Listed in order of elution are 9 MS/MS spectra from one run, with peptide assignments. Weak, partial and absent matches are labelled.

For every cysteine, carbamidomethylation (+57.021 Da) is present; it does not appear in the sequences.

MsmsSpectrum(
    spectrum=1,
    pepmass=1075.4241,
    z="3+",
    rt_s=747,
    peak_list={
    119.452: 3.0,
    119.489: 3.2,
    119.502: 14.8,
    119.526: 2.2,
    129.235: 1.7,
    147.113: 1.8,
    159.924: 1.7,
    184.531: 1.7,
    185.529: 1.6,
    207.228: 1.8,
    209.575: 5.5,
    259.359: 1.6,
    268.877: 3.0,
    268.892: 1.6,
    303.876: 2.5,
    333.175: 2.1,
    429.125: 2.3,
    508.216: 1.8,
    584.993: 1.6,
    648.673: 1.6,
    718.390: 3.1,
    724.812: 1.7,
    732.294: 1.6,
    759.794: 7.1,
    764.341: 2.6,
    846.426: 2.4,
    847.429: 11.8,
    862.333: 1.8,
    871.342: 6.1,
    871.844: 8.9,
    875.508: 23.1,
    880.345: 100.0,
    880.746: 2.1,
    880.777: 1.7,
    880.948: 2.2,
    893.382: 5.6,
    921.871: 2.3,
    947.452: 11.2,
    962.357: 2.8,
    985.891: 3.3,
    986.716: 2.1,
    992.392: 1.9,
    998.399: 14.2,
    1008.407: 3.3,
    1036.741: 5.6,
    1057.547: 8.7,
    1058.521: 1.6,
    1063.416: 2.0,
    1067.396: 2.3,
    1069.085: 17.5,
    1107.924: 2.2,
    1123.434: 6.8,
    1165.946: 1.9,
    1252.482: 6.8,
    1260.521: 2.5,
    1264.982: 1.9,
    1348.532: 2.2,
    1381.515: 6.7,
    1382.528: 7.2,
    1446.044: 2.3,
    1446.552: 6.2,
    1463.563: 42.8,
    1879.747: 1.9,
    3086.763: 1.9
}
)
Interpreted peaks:
ion	m/z
y1 +K	147.113
y3 +GE	333.175
y7	764.341
y8 +E	893.382
y9 +D	1008.407
y10 +D	1123.434
y11 +E	1252.482
y12 +E	1381.515
y13²⁺ +H	759.794
y16²⁺ +PGS	880.345
b8	962.357
b11 +KEE	1348.532
b12 +D	1463.563
b12²⁺	732.294
b17²⁺	985.891
b19²⁺ +ED	1107.924
y16-H2O²⁺	871.342
y16-NH3²⁺	871.844
b4-H2O	429.125
b12-NH3	1446.552
precursor-NH3³⁺	1069.085
PGSHE internal	508.216
y12 M+1	1382.528
Putative IDs: {"DDSEEEKEKEEDPGSHEEDDESSEQGEK with an M+2 precursor": 0.90}
From protein: Sarcoplasmic reticulum histidine-rich calcium-binding protein (HRC, P23327)
Protein's organism: Homo sapiens
Residues the ladder does not order: D1-E8, K9-E11, P13-S15, S22-Q25, G26-E27

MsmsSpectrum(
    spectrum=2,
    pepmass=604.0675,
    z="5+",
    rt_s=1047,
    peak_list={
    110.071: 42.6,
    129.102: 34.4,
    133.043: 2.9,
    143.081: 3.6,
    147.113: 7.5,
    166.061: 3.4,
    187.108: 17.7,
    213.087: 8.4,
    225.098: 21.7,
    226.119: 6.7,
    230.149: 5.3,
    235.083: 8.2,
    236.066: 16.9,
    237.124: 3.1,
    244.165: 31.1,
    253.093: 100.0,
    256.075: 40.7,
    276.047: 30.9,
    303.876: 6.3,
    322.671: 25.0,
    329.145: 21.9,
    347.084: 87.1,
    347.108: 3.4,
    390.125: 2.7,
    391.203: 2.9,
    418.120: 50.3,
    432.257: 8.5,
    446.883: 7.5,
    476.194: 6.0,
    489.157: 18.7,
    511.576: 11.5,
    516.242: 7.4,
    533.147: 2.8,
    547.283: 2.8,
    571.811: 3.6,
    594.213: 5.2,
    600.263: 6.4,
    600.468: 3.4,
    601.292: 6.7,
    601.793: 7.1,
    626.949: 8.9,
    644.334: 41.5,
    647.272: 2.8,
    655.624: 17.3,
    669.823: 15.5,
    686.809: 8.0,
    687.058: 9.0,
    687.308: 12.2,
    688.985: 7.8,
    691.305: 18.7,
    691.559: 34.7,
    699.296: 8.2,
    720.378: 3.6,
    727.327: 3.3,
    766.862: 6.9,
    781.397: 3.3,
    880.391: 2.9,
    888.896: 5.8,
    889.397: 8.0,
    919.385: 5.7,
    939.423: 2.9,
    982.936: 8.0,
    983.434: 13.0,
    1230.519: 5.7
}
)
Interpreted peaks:
ion	m/z
y1 +K	147.113
y3 +RE	432.257
y4 +D	547.283
y5 +P	644.334
y5²⁺	322.671
y6 +H	781.397
y6²⁺	391.203
y9²⁺ +FWS	601.292
y10²⁺ +H	669.823
y10³⁺	446.883
y12²⁺ +GH	766.862
y12³⁺	511.576
y14²⁺ +EN(deam)	888.896
y15²⁺ +T	939.423
y16²⁺ +S	982.936
y16³⁺	655.624
b2 +DH	253.093
b5 +PDE	594.213
b8²⁺ +NKD	476.194
y1-H2O	129.102
y14-NH3²⁺	880.391
b2-H2O	235.083
a2	225.098
precursor-NH3⁵⁺	600.263
PDENKD internal	699.296
immonium H	110.071
precursor-NH3⁵⁺ M+1	600.468
y9²⁺ M+1	601.793
y14²⁺ M+1	889.397
y16²⁺ M+1	983.434
Putative IDs: {"DHPDENKDVSTEN(deam)GHHFWSHPDREK with an M+2 precursor": 0.90}
From protein: Sarcoplasmic reticulum histidine-rich calcium-binding protein (HRC, P23327)
Protein's organism: Homo sapiens
Residues the ladder does not order: D1-H2, P3-E5, N6-D8, E12-N13, G14-H15, F17-S19, R23-E24

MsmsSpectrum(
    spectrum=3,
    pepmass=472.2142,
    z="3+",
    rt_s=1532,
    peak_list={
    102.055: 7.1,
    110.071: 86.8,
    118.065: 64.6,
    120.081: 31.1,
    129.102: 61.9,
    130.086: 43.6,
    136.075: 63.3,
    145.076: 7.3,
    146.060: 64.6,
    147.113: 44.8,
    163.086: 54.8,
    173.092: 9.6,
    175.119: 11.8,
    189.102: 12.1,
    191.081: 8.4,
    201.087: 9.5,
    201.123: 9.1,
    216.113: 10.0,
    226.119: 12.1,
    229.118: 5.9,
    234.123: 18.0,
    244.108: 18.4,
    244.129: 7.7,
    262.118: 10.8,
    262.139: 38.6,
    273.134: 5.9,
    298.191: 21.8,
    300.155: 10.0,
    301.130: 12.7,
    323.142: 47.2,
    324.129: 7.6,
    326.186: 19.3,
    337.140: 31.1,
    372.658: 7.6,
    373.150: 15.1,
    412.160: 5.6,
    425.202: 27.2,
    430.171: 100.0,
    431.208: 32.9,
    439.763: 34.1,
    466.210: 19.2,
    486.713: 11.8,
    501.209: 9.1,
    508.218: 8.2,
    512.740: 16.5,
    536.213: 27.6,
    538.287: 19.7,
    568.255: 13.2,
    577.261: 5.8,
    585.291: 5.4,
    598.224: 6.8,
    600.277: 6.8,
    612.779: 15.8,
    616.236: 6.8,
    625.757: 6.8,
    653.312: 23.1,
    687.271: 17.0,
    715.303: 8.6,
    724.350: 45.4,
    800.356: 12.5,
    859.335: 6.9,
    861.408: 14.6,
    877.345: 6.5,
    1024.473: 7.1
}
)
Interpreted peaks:
ion	m/z
y1 +K	147.113
y2 +D	262.139
y3 +Y	425.202
y4 +I	538.287
y5 +D	653.312
y6 +A	724.350
y7 +H	861.408
y7²⁺	431.208
y8 +Y	1024.473
y8²⁺	512.740
y10²⁺ +AE	612.779
b2 +W(kyn)A	262.118
b7	877.345
y1-H2O	129.102
y1-NH3	130.086
y2-H2O	244.129
b2-H2O	244.108
b3-H2O	373.150
b4-H2O	536.213
b5-H2O²⁺	337.140
b6-H2O²⁺	372.658
b7-H2O	859.335
b7-H2O²⁺	430.171
b8-H2O²⁺	486.713
b10-H2O²⁺	625.757
a1	163.086
a2	234.123
precursor-H2O³⁺	466.210
AE-CO internal	173.092
AE internal	201.087
DI-CO internal	201.123
DI internal	229.118
YH-CO internal	273.134
ADI internal	300.155
YH internal	301.130
HAD internal	324.129
AEYH internal	501.209
immonium E	102.055
immonium H	110.071
immonium Y	136.075
Putative IDs: {"W(kyn)AEYHADIYDK": 0.90}
From protein: 14 kDa phosphohistidine phosphatase (PHPT1, Q9NRX4)
Protein's organism: Homo sapiens
Residues the ladder does not order: none

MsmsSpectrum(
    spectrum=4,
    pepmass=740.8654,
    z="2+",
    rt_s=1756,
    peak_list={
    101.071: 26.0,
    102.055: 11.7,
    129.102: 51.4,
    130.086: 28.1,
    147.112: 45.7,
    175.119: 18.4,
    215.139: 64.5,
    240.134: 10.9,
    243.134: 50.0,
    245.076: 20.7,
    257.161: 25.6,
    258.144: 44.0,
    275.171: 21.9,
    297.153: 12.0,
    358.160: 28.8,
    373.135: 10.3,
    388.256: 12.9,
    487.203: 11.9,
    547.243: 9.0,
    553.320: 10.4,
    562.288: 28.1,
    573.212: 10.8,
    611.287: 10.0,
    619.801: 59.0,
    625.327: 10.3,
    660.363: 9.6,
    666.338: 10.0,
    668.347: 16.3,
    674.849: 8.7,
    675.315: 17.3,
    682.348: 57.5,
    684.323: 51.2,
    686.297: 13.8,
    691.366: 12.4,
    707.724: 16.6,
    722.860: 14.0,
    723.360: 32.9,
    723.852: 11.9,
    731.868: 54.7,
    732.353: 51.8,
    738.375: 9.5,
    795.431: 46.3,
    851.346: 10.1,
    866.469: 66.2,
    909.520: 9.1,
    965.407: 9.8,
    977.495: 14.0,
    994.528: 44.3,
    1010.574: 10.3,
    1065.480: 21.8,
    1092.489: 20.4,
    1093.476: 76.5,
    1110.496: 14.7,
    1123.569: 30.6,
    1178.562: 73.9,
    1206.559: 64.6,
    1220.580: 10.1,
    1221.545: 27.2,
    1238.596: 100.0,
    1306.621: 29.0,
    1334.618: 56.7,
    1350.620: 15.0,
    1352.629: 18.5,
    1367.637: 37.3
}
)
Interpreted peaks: no assignments
Putative IDs: unknown

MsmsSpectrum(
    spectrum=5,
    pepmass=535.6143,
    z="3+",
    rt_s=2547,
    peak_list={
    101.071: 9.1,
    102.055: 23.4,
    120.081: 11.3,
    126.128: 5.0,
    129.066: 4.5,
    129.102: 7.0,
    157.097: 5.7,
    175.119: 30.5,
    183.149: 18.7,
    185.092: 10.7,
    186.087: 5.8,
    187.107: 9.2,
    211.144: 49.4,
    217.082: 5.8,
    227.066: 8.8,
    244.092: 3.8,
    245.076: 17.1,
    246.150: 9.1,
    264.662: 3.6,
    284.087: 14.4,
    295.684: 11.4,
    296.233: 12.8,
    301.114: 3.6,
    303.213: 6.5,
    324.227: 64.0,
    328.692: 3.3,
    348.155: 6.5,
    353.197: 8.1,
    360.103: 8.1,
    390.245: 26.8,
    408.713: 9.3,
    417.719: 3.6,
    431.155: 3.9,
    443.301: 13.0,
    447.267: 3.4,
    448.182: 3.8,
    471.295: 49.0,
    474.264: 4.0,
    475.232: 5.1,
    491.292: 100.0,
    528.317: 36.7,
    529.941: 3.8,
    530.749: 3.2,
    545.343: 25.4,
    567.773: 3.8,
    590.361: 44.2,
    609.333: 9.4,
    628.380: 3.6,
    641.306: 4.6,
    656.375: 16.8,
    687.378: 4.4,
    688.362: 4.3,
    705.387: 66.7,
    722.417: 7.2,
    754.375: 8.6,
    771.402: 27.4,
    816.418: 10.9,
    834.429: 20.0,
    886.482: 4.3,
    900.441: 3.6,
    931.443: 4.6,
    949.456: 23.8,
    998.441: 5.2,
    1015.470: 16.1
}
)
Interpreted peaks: no assignments
Putative IDs: no peptide assigned

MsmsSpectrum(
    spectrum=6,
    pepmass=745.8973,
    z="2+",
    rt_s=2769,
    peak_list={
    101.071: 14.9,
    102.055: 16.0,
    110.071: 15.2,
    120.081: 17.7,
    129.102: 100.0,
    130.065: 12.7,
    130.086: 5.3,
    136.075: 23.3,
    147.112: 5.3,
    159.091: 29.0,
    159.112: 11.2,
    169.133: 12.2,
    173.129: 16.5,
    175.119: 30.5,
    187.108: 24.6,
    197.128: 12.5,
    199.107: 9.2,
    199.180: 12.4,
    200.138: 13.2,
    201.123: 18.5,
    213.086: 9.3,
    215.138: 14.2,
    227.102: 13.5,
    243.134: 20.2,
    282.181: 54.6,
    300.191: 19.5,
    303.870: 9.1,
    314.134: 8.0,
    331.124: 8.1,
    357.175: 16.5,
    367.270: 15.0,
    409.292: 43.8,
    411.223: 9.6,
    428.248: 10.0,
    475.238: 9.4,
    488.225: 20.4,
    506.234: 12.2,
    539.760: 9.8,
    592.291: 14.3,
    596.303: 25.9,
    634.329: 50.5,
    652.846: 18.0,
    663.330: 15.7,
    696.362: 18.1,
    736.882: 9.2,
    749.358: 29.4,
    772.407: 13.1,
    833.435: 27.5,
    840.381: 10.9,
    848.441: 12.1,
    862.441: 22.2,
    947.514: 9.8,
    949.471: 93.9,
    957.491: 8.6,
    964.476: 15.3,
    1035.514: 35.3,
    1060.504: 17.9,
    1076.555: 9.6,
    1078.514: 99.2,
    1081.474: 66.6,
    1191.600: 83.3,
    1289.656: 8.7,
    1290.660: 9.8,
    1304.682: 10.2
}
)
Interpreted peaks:
ion	m/z
y1 +R	175.119
y3 +W(ox)E	506.234
y4 +K	634.329
y5 +D	749.358
y6 +L	862.441
y7 +S	949.471
y7²⁺	475.238
y8 +E	1078.514
y8²⁺	539.760
y9 +L	1191.600
y9²⁺	596.303
y10 +I	1304.682
y10²⁺	652.846
y11²⁺ +S	696.362
b2 +VS	187.108
b3 +I	300.191
y3-H2O	488.225
y8-H2O	1060.504
b3-H2O	282.181
a2	159.112
precursor-H2O²⁺	736.882
SI-CO internal	173.129
SI internal	201.123
LE-CO internal	215.138
LE internal	243.134
immonium E	102.055
immonium W	159.091
Putative IDs: {"VSILESLDKW(ox)ER": 0.75, "anything else": 0.25}

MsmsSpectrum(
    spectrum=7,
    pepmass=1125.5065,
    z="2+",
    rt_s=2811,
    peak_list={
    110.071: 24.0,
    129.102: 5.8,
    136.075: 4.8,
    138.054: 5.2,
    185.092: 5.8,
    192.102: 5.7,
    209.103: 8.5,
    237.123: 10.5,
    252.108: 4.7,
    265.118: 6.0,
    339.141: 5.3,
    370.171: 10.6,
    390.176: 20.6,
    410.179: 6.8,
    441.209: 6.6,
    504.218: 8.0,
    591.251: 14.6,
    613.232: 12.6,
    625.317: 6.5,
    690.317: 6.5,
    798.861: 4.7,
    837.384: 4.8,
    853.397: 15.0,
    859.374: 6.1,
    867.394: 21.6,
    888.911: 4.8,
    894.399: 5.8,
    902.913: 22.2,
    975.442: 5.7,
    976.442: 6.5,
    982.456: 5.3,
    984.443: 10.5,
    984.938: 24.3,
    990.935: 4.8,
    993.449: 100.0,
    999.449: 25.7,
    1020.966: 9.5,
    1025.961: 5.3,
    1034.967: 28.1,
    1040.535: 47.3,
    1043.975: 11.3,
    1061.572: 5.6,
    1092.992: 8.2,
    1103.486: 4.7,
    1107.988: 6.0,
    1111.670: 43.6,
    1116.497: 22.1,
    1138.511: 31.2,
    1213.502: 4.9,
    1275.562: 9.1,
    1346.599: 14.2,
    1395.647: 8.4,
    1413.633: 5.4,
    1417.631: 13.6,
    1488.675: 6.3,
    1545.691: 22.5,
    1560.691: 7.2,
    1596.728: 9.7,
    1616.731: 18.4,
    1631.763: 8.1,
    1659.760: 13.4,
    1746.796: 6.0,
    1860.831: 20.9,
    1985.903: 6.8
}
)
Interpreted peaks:
ion	m/z
y3 +HAY	390.176
y4 +N	504.218
y5 +S	591.251
y6 +V	690.317
y7 +F	837.384
y11	1275.562
y12 +A	1346.599
y13 +A	1417.631
y14 +A	1488.675
y15 +G	1545.691
y16 +A	1616.731
y20	1985.903
y20²⁺	993.449
y21²⁺ +T	1043.975
b2 +YT	265.118
b11	975.442
b13 +SE(na)	1213.502
b15 +SL	1413.633
b16 +F	1560.691
b17 +V	1659.760
b18 +S	1746.796
b19 +N	1860.831
b20²⁺ +H	999.449
b21²⁺ +A	1034.967
y20-H2O²⁺	984.443
y20-NH3²⁺	984.938
b20-NH3²⁺	990.935
b21-H2O²⁺	1025.961
a2	237.123
a17	1631.763
precursor-H2O²⁺	1116.497
PS internal	185.092
HA internal	209.103
NH internal	252.108
SNH internal	339.141
PSGQ internal	370.171
SNHA internal	410.179
PSGQA internal	441.209
immonium H	110.071
immonium Y	136.075
b11 M+1	976.442
Putative IDs: {"YTPSGQAGAAASESLFVSNHAY + a sodium ion in place of a proton (+21.982 Da) (site open)": 0.90}
From protein: Fructose-bisphosphate aldolase A (ALDOA, P04075)
Protein's organism: Homo sapiens

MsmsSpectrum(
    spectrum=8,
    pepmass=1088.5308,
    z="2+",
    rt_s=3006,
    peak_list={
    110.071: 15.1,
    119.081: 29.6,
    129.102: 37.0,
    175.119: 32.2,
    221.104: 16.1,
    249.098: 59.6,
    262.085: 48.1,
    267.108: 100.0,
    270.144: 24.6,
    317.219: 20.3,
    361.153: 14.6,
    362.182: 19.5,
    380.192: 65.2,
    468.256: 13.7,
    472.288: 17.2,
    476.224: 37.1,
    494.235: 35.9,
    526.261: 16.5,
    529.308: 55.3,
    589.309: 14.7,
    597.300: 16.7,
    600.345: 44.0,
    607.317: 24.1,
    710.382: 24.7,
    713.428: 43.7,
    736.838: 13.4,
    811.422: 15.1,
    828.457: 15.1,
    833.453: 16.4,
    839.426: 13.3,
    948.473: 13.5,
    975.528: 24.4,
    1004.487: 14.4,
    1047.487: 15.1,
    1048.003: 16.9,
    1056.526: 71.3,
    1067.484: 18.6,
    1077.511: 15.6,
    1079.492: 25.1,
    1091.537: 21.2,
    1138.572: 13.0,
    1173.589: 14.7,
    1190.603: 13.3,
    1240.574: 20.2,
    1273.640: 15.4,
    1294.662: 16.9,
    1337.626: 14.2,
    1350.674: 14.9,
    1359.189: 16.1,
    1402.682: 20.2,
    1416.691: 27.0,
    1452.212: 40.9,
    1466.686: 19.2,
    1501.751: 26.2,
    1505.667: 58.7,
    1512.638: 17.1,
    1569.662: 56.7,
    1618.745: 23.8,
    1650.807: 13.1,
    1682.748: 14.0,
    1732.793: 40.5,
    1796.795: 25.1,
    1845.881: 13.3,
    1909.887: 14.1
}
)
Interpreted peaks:
ion	m/z
y3 +GLK	317.219
y7	833.453
y9 +EE	1091.537
y10 +V	1190.603
y12 +EM(ox)	1466.686
y14 +AL	1650.807
y17²⁺ +KND	1004.487
b5	526.261
b6 +A	597.300
b7 +L	710.382
b8 +E	839.426
y1-H2O	129.102
y10-NH3	1173.589
y11-CH4SO	1273.640
y12-CH4SO	1402.682
Putative IDs: {"PAKNDALEM(ox)VEETTWQGLK": 0.90}
From protein: Very long-chain specific acyl-CoA dehydrogenase, mitochondrial (ACADVL, P49748)
Protein's organism: Homo sapiens
Peptide ends: one end was not made by the enzyme
Residues the ladder does not order: P1-A2, K3-D5, T13-Q16, G17-K19

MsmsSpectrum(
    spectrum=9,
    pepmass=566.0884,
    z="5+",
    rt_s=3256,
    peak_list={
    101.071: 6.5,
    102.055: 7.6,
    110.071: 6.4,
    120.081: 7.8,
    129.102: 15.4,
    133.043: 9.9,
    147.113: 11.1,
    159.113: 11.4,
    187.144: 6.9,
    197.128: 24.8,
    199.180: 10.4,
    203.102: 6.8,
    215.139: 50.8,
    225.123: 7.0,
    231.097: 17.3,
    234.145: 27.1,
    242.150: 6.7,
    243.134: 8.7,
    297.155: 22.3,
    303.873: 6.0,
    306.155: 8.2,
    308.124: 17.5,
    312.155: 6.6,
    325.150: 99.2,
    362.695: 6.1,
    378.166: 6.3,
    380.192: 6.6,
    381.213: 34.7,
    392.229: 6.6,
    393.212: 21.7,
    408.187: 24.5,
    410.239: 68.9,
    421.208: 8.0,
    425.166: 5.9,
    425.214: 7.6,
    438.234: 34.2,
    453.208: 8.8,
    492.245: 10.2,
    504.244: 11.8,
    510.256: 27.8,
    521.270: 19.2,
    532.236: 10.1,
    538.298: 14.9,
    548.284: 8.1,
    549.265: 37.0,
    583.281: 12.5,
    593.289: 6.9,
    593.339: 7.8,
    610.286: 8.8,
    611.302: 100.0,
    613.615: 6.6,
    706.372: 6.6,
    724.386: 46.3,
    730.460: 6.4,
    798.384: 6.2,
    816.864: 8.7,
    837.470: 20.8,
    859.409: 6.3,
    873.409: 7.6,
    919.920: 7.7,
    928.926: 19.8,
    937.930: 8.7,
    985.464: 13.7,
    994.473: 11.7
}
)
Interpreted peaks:
ion	m/z
y1 +K	147.113
y2 +S	234.145
y3 +F	381.213
y4 +E	510.256
y5 +T	611.302
y5²⁺	306.155
y6 +I	724.386
y6²⁺	362.695
y7 +L	837.470
b2 +EI	243.134
b16²⁺	937.930
b17²⁺ +L	994.473
y1-H2O	129.102
y4-H2O	492.245
y5-H2O	593.289
y6-H2O	706.372
b2-H2O	225.123
b3-H2O	312.155
b14-H2O²⁺	798.384
b16-H2O²⁺	928.926
b17-H2O²⁺	985.464
a1	102.055
a2	215.139
TE-CO internal	203.102
TE internal	231.097
TEF internal	378.166
immonium H	110.071
immonium F	120.081
immonium C(cam)	133.043
Putative IDs: {"EISVDEKHDFKDGICTLLITEFSK with an M+2 precursor": 0.90}
From protein: Myomesin-1 (MYOM1, P52179)
Protein's organism: Homo sapiens
Residues the ladder does not order: E1-I2, S3-T16

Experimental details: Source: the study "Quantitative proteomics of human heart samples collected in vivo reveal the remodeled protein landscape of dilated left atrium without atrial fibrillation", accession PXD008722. Source species: Homo sapiens. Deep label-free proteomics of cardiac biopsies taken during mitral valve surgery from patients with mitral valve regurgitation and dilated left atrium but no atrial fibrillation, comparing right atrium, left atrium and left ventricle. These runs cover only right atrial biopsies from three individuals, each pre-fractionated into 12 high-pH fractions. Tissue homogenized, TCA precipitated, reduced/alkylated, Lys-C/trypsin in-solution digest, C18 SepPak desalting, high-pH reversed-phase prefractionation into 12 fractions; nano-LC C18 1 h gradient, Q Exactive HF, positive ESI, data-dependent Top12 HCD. Experimental condition: material: right atrium biopsy; clinical group: mitral valve regurgitation; fraction: 1. The peptides result from digestion with trypsin. How were the ions fragmented? By HCD.